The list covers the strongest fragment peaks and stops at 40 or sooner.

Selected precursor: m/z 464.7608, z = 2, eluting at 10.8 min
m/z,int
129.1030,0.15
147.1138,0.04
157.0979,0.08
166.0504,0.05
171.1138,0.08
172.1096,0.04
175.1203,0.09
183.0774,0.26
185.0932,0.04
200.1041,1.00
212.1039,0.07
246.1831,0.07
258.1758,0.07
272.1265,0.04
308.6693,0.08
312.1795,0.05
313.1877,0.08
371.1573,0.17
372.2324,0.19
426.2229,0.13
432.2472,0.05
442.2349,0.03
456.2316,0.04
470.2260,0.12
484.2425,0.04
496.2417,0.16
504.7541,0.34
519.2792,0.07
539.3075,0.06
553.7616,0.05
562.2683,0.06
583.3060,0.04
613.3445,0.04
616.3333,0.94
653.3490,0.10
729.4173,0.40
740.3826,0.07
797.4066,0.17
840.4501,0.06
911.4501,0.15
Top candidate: AQLPSGEVK (high)
Mods: none; Precursor error: +4.8 ppm; Explained intensity: 63%; Cleavages seen: 6 of 8; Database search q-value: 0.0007; Stretches of unproven order: A1-Q2, G6-E7
Assignments:
m/z 147.11: y1
m/z 246.18: y2
m/z 432.25: y4
m/z 519.28: y5
m/z 616.33: y6
m/z 308.67: y6^2
m/z 729.42: y7
m/z 200.10: b2
m/z 313.19: b3
m/z 129.10: y1-H2O
m/z 840.45: y8-NH3
m/z 183.08: b2-NH3
m/z 172.11: a2
m/z 157.10: internal PS-CO
m/z 185.09: internal PS
m/z 371.16: internal PSGE
m/z 470.23: internal PSGEV
Looks chimeric with: IGVDPNGSNINHR/3 at m/z 464.91, with b2 171.11, y1 175.12, y2 312.18, y3 426.22, y4 539.31, y5 653.35, y6 740.38, y7 797.41, y8 911.45

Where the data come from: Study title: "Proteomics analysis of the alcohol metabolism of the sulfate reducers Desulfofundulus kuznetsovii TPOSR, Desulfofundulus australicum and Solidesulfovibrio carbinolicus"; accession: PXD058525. Sample conditions: material: cells; genotype: wild type; treatment: electron donor: ethanol; dose: 20 mM; medium: sulfate basal medium with cobalt and vitamin B12; time: mid-exponential phase. Protease used: trypsin. Recorded with HCD fragmentation (instrument: Orbitrap Exploris 480).